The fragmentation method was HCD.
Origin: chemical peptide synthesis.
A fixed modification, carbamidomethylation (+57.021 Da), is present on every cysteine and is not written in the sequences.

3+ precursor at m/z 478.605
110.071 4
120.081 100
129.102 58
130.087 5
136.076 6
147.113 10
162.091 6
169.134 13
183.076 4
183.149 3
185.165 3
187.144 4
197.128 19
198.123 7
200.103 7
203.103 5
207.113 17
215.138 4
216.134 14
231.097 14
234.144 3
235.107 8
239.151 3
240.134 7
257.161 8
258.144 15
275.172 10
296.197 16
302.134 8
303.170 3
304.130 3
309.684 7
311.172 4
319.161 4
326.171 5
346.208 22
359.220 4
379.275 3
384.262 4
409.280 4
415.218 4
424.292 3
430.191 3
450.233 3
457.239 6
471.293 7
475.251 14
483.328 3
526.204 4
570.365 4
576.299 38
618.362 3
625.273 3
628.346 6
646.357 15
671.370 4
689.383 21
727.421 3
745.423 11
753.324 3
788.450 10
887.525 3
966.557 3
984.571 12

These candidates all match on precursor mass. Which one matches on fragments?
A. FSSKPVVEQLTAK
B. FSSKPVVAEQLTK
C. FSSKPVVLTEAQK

Chosen: C (FSSKPVVLTEAQK).

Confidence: 0.99
Ion assignments: 120.081 = imm(F); 129.102 = y1-H2O; 130.087 = y1-NH3; 147.113 = y1; 169.134 = internal PV-CO; 187.144 = internal LT-CO; 197.128 = internal PV; 198.123 = internal SK-H2O; 200.103 = internal AQ; 203.103 = internal TE-CO; 207.113 = a2; 215.138 = internal LT; 216.134 = internal SK; 231.097 = internal TE; 235.107 = b2; 257.161 = y2-H2O; 258.144 = y2-NH3; 275.172 = y2; 296.197 = internal PVV; 302.134 = internal TEA; 304.130 = b3-H2O; 346.208 = y3; 409.280 = internal PVVL; 415.218 = internal LTEA; 424.292 = internal KPVV; 430.191 = internal TEAQ; 450.233 = b4; 457.239 = y4-H2O; 475.251 = y4; 576.299 = y5; 618.362 = a6; 628.346 = b6-H2O; 646.357 = b6; 671.370 = y6-H2O; 689.383 = y6; 727.421 = b7-H2O; 745.423 = b7; 788.450 = y7; 887.525 = y8; 966.557 = y9-H2O; 984.571 = y9